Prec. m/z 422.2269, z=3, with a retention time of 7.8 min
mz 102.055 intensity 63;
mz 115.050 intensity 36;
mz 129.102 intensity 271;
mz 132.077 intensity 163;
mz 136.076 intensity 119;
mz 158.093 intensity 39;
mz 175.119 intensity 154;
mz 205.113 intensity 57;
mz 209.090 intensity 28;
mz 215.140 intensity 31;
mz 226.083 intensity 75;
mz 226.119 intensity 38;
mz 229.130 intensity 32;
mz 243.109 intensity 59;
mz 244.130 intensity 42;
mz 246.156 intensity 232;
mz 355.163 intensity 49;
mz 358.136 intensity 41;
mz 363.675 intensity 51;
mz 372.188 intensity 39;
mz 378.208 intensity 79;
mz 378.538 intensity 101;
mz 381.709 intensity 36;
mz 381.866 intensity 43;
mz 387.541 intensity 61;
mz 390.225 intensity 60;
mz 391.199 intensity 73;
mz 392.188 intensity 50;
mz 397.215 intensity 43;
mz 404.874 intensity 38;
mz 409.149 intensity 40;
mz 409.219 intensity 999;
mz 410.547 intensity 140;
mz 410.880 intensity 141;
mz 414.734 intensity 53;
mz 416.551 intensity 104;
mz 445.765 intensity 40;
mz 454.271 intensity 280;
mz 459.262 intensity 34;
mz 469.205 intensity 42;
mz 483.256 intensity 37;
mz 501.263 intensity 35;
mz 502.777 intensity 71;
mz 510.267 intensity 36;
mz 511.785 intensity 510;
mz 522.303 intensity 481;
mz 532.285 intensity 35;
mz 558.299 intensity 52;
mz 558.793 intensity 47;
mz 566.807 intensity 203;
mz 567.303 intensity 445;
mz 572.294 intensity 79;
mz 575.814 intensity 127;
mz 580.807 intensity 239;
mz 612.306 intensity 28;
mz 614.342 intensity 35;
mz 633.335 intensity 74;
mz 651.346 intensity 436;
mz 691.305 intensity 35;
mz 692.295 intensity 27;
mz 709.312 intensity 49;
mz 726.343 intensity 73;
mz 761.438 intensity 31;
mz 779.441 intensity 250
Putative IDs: {"NQDKKEIYAR": 0.99}
Modified residues: none; Elemental formula: C54H89N17O18; Monoisotopic mass: 1263.6571 Da; Mass error: +1.4 ppm; Explained intensity: 70%; Bonds covered: 9 of 9; Order not shown by the fragments: none
Fragment matches:
175.119: y1
246.156: y2
409.219: y3
205.113: y3++
522.303: y4
651.346: y5
779.441: y6
390.225: y6++
454.271: y7++
511.785: y8++
575.814: y9++
243.109: b2
358.136: b3
372.188: b6++
510.267: b8++
158.093: y1-NH3
229.130: y2-NH3
633.335: y5-H2O
761.438: y6-H2O
381.709: y6-NH3++
502.777: y8-H2O++
566.807: y9-H2O++
567.303: y9-NH3++
226.083: b2-NH3
469.205: b4-NH3
726.343: b6-NH3
363.675: b6-NH3++
416.551: precursor-NH3+++
244.130: int(DK)
102.055: imm(E)
136.076: imm(Y)

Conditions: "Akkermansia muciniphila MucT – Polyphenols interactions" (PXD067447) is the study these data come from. Taxonomy: Akkermansia muciniphila ATCC BAA-835. Recorded for this sample: strain: MucT (ATCC BAA-835); material: cells; medium: basal medium; treatment: vehicle control; time: 21 h. Proteolytic enzyme: trypsin. Tandem mass spectra were obtained on Orbitrap Exploris 480 by means of HCD fragmentation.